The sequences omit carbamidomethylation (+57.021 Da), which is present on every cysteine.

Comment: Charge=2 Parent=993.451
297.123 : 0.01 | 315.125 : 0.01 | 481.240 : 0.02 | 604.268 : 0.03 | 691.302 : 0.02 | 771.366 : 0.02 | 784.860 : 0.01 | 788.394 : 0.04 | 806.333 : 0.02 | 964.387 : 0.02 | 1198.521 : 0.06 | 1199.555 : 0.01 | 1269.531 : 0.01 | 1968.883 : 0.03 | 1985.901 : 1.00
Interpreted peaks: 604.268 -> b6, 691.302 -> y5, 771.366 -> b8-17, 788.394 -> b8, 806.333 -> y6, 964.387 -> y8, 1198.521 -> y10, 1269.531 -> y11, 1985.901 -> p
Top candidate: AFAEGQLAPHSADWDENK
Reliability: fairly high, 90%
Modified residues: none
Formula: C87H124N24O30
Calculated monoisotopic mass: 1984.8915 Da
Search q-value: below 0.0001
Precursor neutral mass: 1984.887 Da
Stretches of unproven order: A1-Q6, P9-H10, S11-A12, W14-K18

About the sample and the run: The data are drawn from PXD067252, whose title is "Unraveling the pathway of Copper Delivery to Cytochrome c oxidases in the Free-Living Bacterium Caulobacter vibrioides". Sample origin: Caulobacter vibrioides NA1000. Conditions of this sample: strain: NA1000; material: whole cells. Protein cleavage by trypsin. MS used: timsTOF Pro.